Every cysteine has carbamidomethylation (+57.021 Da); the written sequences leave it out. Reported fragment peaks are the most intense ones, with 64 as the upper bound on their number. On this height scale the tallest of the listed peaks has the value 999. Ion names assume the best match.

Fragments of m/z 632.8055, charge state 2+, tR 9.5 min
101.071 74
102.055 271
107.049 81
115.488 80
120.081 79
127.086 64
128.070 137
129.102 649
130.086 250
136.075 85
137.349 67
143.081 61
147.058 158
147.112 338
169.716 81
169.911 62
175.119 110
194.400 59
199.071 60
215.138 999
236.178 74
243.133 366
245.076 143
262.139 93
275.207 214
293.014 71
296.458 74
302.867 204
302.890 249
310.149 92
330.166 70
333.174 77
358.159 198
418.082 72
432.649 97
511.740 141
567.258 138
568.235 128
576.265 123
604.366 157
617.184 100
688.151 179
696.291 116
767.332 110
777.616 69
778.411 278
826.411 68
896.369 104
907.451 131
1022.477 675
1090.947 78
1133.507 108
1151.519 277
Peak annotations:
* 147.112 = y1 +K
* 275.207 = y2 +K
* 778.411 = y6
* 907.451 = y7 +E
* 1022.477 = y8 +D
* 511.740 = y8²⁺
* 1151.519 = y9 +E
* 576.265 = y9²⁺
* 243.133 = b2 +LE
* 358.159 = b3 +D
* 129.102 = y1-H2O
* 130.086 = y1-NH3
* 1133.507 = y9-H2O
* 567.258 = y9-H2O²⁺
* 215.138 = a2
* 330.166 = a3
* 245.076 = internal ED
* 102.055 = imm E
Peptide: LEDECTELKK - confident
Elemental formula: C52H89N13O21S
Share of listed intensity explained: 61%
Bonds covered: 6 of 9
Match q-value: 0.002
Species: Mus musculus
Observed mass: 1263.596 Da
Order taken from the database: C5-L8

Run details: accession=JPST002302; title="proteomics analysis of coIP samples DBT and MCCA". The origin of the sample is Mus musculus. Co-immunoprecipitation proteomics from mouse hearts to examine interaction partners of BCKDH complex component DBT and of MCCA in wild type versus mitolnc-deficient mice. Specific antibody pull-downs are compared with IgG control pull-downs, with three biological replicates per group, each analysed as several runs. Sample details: genotype: wild type; treatment: anti-DBT antibody pull-down. The proteins were cleaved with trypsin. The spectra come from Q Exactive, and fragmentation was by HCD.